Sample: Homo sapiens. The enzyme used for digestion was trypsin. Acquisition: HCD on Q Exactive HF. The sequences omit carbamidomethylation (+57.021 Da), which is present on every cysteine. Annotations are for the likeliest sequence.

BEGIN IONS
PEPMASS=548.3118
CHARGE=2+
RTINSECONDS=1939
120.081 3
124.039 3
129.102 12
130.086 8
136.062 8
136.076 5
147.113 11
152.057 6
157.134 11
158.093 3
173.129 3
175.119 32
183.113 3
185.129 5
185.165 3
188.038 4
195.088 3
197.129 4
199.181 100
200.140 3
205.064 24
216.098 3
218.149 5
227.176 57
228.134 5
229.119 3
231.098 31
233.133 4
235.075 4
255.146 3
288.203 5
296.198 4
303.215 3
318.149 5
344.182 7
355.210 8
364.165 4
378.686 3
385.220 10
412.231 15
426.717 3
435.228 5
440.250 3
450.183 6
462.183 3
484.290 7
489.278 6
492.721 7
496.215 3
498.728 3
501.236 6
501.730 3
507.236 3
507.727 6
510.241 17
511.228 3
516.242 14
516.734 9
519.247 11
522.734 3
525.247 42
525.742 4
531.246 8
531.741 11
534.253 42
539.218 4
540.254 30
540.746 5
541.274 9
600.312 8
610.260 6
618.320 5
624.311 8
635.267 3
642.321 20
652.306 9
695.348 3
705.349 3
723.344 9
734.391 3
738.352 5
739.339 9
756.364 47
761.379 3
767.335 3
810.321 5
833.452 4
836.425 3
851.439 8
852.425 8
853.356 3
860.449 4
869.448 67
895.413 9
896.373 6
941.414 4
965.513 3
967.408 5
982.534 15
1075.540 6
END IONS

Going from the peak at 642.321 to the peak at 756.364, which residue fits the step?
The residue mass of asparagine (N) is 114.043, which matches the gap of 114.043.

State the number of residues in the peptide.
10 residues in total.

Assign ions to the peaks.
y1-H2O = 129.10, y1-NH3 = 130.09, y1 = 147.11, internal GH = 195.09, a2 = 199.18, y2-H2O = 200.14, internal NT = 216.10, y2 = 218.15, b2 = 227.18, internal LN = 228.13, internal TE = 231.10, y3 = 355.21, y7++ = 378.69, y4 = 412.23, y8-NH3++ = 426.72, y8++ = 435.23, y5 = 541.27, y6-H2O = 624.31, y6 = 642.32, y7-H2O = 738.35, y7-NH3 = 739.34, y7 = 756.36, y8-H2O = 851.44, y8-NH3 = 852.43, y8 = 869.45, y9-NH3 = 965.51, y9 = 982.53

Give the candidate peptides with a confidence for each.
ILLNTEGHAK, 0.99

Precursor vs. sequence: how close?
The calculated m/z is 548.3115, so the error is +0.6 ppm.